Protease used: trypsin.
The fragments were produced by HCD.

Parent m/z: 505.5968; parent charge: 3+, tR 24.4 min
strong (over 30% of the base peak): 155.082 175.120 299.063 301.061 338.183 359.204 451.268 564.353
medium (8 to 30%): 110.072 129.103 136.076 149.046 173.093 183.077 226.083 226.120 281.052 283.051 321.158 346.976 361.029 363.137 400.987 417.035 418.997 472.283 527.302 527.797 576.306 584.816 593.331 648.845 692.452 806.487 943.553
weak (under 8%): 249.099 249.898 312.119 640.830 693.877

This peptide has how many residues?
The peptide is 12 residues long.

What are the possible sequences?
EAENQHNKILYR
Certainty: 0.99

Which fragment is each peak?
y1 175.120
y2 338.183
y3 451.268
y4 564.353
y5 692.452
y6 806.487
y7 943.553
y7++ 472.283
y9++ 593.331
y2-NH3 321.158
y8-NH3++ 527.797
y9-NH3++ 584.816
y10-H2O++ 648.845
b2-H2O 183.077
b3-H2O 312.119
a2 173.093
imm. H 110.072
imm. Y 136.076